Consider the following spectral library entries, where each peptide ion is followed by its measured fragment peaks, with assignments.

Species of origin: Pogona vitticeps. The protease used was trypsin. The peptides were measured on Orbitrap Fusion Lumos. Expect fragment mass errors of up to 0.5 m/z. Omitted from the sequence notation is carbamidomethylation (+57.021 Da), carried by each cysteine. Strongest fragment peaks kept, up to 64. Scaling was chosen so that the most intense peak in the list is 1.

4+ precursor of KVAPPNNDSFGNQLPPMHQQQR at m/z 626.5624
(246.3,0.06)
(274.2,0.05)
(299.4,0.11) = b3
(462.5,0.06)
(463.2,0.09)
(511.7,1.00) = y8²⁺
(527.4,0.05)
(536.5,0.05)
(538.5,0.10)
(548.8,0.08)
(554.5,0.05)
(559.5,0.05) = y4
(564.5,0.06) = b11²⁺
(567.8,0.07)
(568.4,0.08)
(597.5,0.09)
(603.0,0.18)
(607.4,0.09) = b6
(611.8,0.19)
(612.5,0.08)
(617.6,0.65)
(620.8,0.24)
(623.2,0.13)
(640.6,0.06)
(646.0,0.20)
(671.7,0.07)
(680.7,0.05)
(683.4,0.06)
(684.0,0.09)
(685.6,0.08) = b13²⁺
(689.4,0.07)
(696.4,0.09) = y5
(703.5,0.05)
(705.6,0.07)
(709.6,0.08)
(712.6,0.07)
(717.7,0.19) = y12²⁺
(724.9,0.09)
(726.4,0.10)
(729.2,0.07)
(738.4,0.10)
(745.4,0.09)
(746.1,0.10)
(753.9,0.06)
(772.5,0.05)
(782.6,0.08)
(788.8,0.10)
(790.7,0.08) = b15²⁺ or y13²⁺
(801.6,0.05)
(818.5,0.06) = b8-H2O
(825.6,0.10) = y14-H2O²⁺
(831.6,0.06)
(834.6,0.10) = y14²⁺
(836.6,0.06) = b8
(851.4,0.07)
(859.6,0.10)
(882.6,0.05)
(905.5,0.07) = b9-H2O
(923.5,0.08) = b9
(924.5,0.22) = y7
(980.5,0.15)
(1021.5,0.55) = y8
(1054.5,0.05) = y18²⁺
(1070.5,0.08) = b10
Estimated probability: 99%

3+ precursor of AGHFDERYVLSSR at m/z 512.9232
(266.4,0.13) = b3
(324.4,0.10)
(400.4,0.09)
(441.1,0.13) = y7²⁺
(457.4,0.06)
(462.6,0.12) = y4
(463.8,0.06)
(470.6,0.99) = y11³⁺
(474.4,0.06)
(477.8,0.13)
(484.3,0.05)
(489.2,0.28) = b8²⁺
(490.0,0.18)
(495.4,0.07)
(496.5,0.10) = y8-H2O²⁺
(501.4,0.11)
(505.4,0.94) = y8²⁺
(506.1,0.26)
(510.7,0.06)
(520.5,0.06)
(528.3,0.19) = b5
(529.5,0.05) = b5+i
(531.8,0.05)
(537.6,0.08)
(543.5,0.07)
(545.6,0.08)
(549.5,0.05)
(556.5,0.07)
(558.4,0.05)
(561.4,0.07)
(563.2,0.31) = y9²⁺
(566.4,0.07)
(568.4,0.05)
(570.3,0.08)
(572.3,0.06)
(577.3,0.06)
(580.6,0.06)
(583.7,0.06)
(586.5,0.06)
(589.5,0.05)
(596.8,0.06)
(598.6,0.08)
(600.6,0.06)
(606.3,0.05)
(608.7,0.06)
(610.7,0.05)
(614.5,0.08)
(617.5,0.07)
(619.5,0.06)
(628.5,0.08)
(630.6,0.05)
(636.6,1.00) = y10²⁺
(643.7,0.06)
(658.5,0.06)
(667.6,0.05)
(684.3,0.05)
(690.4,0.06)
(705.1,0.17) = y11²⁺
(711.2,0.05)
(716.5,0.05)
(724.5,0.09) = y6
(733.4,0.06)
(734.2,0.08)
(800.2,0.05)
Estimated probability: 99%

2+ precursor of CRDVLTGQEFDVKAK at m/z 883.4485
(346.3,0.10) = y3
(445.3,0.14) = y4
(601.4,0.07)
(644.3,0.12) = b5
(661.5,0.11) = b11²⁺
(695.1,0.24)
(695.9,0.11)
(714.4,0.07)
(745.4,0.13) = b6
(765.8,0.07)
(767.7,0.07)
(791.5,0.08)
(801.7,0.21)
(810.7,0.29)
(819.6,0.13)
(829.5,0.09)
(836.6,0.07)
(844.4,0.15)
(851.6,0.07)
(854.0,0.08)
(867.3,0.07)
(874.7,0.28) = parent-H2O²⁺
(875.6,0.10)
(895.5,0.09)
(900.5,0.07)
(925.4,0.07)
(930.6,0.15) = b8
(940.6,0.07)
(944.7,0.10)
(946.7,0.07)
(954.3,0.07)
(963.0,0.09)
(967.7,0.07)
(983.7,0.08)
(993.7,0.18)
(995.7,0.08)
(1002.8,0.07)
(1010.6,0.10)
(1021.6,0.09) = y9
(1024.7,0.07)
(1029.5,0.07)
(1031.6,0.06) = a9
(1033.5,0.09)
(1042.2,0.22)
(1059.6,0.20) = b9
(1071.3,0.07)
(1076.5,0.11)
(1078.7,0.08)
(1081.5,0.08)
(1091.6,0.07)
(1101.9,0.07)
(1110.7,0.07)
(1117.3,0.07)
(1126.3,0.18)
(1159.7,0.09)
(1178.6,0.09) = a10
(1187.9,0.07)
(1196.3,0.06)
(1206.5,0.12) = b10
(1235.8,0.07) = y11
(1321.6,1.00) = b11
(1420.7,0.48) = b12
(1437.7,0.07)
(1548.8,0.14) = b13
Estimated probability: 99%